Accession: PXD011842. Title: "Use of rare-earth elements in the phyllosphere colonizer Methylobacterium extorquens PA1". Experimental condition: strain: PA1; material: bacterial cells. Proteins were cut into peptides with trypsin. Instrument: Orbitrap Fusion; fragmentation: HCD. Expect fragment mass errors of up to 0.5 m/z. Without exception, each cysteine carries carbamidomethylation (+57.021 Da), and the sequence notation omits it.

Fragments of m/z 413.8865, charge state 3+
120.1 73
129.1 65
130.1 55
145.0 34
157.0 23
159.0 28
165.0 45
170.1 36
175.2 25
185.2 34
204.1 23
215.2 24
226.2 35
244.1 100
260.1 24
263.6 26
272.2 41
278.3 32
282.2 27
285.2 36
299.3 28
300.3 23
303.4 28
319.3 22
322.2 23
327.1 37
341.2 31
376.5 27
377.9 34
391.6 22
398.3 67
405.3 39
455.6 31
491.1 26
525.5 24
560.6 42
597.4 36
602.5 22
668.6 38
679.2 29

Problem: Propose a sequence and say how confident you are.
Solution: SGDAGALAAHLTR
Match probability: 0.99

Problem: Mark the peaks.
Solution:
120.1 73 unknown
129.1 65 unknown
130.1 55 unknown
145.0 34 b2
157.0 23 unknown
159.0 28 unknown
165.0 45 unknown
170.1 36 unknown
175.2 25 y1
185.2 34 unknown
204.1 23 unknown
215.2 24 unknown
226.2 35 unknown
244.1 100 unknown
260.1 24 b3
263.6 26 unknown
272.2 41 unknown
278.3 32 unknown
282.2 27 unknown
285.2 36 y8^3+
299.3 28 y5^2+
300.3 23 unknown
303.4 28 unknown
319.3 22 unknown
322.2 23 b8^2+
327.1 37 unknown
341.2 31 unknown
376.5 27 unknown
377.9 34 unknown
391.6 22 y7^2+
398.3 67 unknown
405.3 39 unknown
455.6 31 y9^2+
491.1 26 y10^2+
525.5 24 unknown
560.6 42 unknown
597.4 36 y5
602.5 22 unknown
668.6 38 y6
679.2 29 unknown

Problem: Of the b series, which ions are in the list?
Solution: b2, b3 and b8.

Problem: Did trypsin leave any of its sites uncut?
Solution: Zero missed sites.